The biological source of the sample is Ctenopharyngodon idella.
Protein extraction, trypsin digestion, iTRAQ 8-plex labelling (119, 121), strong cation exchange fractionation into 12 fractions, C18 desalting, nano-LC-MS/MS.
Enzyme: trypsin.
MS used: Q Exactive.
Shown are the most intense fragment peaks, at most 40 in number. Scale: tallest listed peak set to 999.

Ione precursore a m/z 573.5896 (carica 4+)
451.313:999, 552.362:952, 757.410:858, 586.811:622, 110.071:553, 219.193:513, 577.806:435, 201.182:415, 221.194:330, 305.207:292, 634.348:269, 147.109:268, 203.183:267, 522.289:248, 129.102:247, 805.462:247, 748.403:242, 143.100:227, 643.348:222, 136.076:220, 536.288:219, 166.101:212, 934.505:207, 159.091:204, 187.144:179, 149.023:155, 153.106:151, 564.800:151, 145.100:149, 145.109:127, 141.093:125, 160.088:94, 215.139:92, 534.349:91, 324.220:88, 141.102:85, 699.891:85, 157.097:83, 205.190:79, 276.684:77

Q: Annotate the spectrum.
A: immonium H 110.071 | internal GV-CO 129.102 | internal GV 157.097 | internal TI-CO 187.144 | internal TI 215.139 | y2++ 276.684 | tag ion 305.207 | y3-H2O++ 324.220 | y1 451.313 | b2 534.349 | b7++ 536.288 | y2 552.362 | b8-H2O++ 577.806 | b8++ 586.811 | b9-H2O++ 634.348 | b9++ 643.348 | b10++ 699.891 | b11-H2O++ 748.403 | b11++ 757.410 | b5 805.462 | b6 934.505

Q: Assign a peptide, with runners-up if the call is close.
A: TK[iTRAQ8plex]GVDEHTIIDILTK[iTRAQ8plex]
Confidence in the match: 0.99